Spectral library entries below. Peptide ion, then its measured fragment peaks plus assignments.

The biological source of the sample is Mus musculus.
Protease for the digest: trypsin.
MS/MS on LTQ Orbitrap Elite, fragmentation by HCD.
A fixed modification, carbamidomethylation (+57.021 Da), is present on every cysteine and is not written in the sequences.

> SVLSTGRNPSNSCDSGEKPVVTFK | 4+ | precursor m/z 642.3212
120.081: 10 [F immonium], 129.102: 23 [y1-H2O], 130.086: 7 [y1-NH3], 147.113: 14 [y1], 157.097: 5 [internal PS-CO],
159.113: 100 [a2], 160.043: 3, 169.133: 3 [internal PV-CO], 173.128: 5 [internal LS-CO], 176.020: 4,
178.053: 13, 185.092: 3 [internal PS], 187.108: 43 [b2], 197.129: 4 [internal PV], 201.123: 6 [internal LS],
203.020: 5, 210.025: 11, 212.041: 5, 246.079: 2, 260.041: 4,
294.181: 12 [y2], 296.196: 3 [internal PVV], 300.192: 5 [b3], 395.228: 11 [y3], 435.774: 7,
468.293: 11, 488.269: 5 [b5], 494.301: 4 [y4], 498.599: 7, 498.934: 7,
516.249: 4, 546.309: 14 [y10++], 620.825: 5, 624.077: 4, 625.074: 22,
629.336: 5, 684.339: 3, 690.419: 18 [y6], 693.666: 5 [y19+++], 698.869: 12,
700.340: 3, 727.350: 12 [y13++], 727.694: 10, 743.442: 4, 744.342: 3,
744.689: 5, 750.689: 5, 756.362: 23 [y21+++], 782.381: 3, 784.373: 3 [y14++],
788.054: 4, 794.057: 21 [y22+++], 814.383: 4, 815.425: 3, 818.513: 4 [y7],
927.464: 4, 929.442: 3, 1004.573: 4 [y9], 1091.619: 4 [y10], 1176.467: 4,
1206.637: 5 [y11], 1289.548: 4, 1449.573: 2, 1562.664: 3
Confidence: 0.99